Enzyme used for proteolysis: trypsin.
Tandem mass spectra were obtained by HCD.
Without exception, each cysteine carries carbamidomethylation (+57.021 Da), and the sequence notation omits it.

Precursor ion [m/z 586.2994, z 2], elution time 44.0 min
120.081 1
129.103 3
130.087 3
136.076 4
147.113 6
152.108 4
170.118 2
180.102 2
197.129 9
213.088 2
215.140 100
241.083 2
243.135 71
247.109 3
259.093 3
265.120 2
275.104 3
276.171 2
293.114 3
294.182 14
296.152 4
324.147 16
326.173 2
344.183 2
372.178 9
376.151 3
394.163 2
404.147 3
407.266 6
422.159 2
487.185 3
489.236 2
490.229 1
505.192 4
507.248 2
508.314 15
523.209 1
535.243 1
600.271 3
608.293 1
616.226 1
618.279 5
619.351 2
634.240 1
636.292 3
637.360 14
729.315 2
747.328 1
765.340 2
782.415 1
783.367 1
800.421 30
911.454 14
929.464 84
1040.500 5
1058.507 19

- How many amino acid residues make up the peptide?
  A total of 9 residues.

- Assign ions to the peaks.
  a2: 215.140
y7: 929.464
b2: 243.135
y6: 800.421
y8: 1058.507
y4: 508.314
y5: 637.360
y2: 294.182
y7-H2O: 911.454
b3: 372.178
y1: 147.113
y3: 407.266
y8-H2O: 1040.500
Y immonium: 136.076
y1-NH3: 130.087
y1-H2O: 129.103
internal EEY-H2O: 404.147
internal EY: 293.114
internal YET-H2O: 376.151
internal EY-H2O: 275.104
internal EE: 259.093
y2-H2O: 276.171
internal EE-H2O: 241.083
a3: 344.183
a4: 507.248
internal EEY: 422.159
internal EY-CO: 265.120
internal YET: 394.163
y5-H2O: 619.351
b4: 535.243
b6-H2O: 747.328
internal EYET: 523.209
F immonium: 120.081
y6-H2O: 782.415

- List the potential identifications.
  {"LEEYETLFK": "firm"}